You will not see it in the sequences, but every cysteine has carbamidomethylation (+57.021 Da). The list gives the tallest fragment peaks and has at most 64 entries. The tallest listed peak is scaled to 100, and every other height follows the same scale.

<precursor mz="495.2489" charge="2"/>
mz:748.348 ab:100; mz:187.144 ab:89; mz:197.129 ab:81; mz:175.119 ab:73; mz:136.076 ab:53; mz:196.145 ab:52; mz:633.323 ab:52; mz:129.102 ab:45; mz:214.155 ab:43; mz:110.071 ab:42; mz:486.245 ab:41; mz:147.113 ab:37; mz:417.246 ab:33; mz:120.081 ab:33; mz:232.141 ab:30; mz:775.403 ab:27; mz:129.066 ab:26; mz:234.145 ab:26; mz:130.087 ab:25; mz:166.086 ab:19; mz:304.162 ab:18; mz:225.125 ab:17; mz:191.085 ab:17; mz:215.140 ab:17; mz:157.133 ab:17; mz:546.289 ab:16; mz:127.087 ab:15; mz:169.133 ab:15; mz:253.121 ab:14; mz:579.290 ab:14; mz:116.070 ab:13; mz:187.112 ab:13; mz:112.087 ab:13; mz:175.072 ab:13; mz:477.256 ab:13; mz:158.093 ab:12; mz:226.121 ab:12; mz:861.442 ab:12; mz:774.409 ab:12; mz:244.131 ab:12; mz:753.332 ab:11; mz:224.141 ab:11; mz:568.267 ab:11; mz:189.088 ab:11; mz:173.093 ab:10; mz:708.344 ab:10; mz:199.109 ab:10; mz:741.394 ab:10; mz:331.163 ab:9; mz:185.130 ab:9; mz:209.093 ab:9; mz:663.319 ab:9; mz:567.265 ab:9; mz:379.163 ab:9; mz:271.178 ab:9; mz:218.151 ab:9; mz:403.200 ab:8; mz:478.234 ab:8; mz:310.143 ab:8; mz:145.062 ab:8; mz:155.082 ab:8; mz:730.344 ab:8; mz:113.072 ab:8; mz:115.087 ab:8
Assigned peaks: y1+ at 175.119; y2+ at 304.162; y3+ at 417.246; y4+ at 546.289; y5+ at 633.323; y6+ at 748.348; y1-NH3+ at 158.093; y6-H2O+ at 730.344; b2-H2O+ at 224.141; b2-NH3+ at 225.125; a2+ at 214.155; parent-H2O++ at 486.245; R-NH3 immonium at 112.087
Putative IDs:
* QIDSEIER (prob. 99%)
Molecular formula: C40H68N12O17
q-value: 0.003
Protein match: Thioredoxin domain-containing protein 9 (101738690, A0A8R2C7E0)
Protein positions: 18-25
Protein's organism: Bombyx mori

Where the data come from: The sample was obtained from Bombyx mori. Conditions of this sample: material: whole animal; time: egg, freshly laid (white); stage: egg. enzyme=trypsin. Fragmentation: HCD; instrument: Orbitrap Exploris 480.